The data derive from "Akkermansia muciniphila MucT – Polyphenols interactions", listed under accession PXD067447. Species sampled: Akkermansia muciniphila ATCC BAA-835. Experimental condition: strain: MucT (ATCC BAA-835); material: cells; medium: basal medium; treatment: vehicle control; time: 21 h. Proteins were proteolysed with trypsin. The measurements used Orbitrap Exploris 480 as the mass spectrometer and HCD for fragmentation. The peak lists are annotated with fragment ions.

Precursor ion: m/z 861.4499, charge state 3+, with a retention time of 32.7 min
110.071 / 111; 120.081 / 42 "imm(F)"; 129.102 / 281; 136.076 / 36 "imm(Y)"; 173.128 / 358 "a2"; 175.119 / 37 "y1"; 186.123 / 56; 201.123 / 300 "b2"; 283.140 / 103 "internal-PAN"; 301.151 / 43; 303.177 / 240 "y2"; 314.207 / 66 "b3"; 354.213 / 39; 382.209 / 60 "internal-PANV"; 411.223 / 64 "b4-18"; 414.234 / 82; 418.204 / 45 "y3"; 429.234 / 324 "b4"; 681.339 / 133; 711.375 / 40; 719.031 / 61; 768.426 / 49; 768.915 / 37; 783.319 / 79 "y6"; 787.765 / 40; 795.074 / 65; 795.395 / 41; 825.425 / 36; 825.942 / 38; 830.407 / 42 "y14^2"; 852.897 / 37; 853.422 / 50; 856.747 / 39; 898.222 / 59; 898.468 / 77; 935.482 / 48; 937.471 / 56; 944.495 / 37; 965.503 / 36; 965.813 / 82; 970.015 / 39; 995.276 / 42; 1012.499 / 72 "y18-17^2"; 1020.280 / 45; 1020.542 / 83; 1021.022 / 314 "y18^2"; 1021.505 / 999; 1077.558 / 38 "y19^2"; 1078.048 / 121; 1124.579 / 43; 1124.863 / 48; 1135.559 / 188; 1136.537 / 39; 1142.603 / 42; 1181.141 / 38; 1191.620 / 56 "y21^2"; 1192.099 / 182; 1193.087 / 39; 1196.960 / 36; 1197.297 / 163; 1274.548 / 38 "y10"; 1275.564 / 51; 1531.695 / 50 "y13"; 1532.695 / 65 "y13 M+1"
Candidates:
1) SILDIPANVKGSITFKDSYDDQR 0.90
Chemical formula: C113H180N30O39
Calculated mass: 2581.3024 Da
Precursor mass error: +9.9 ppm
Explained intensity: 39%
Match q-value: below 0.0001
Protein match: Enterotoxin (Amuc_0216, B2UMB0)
Location: 789-811
Protein's organism: Akkermansia muciniphila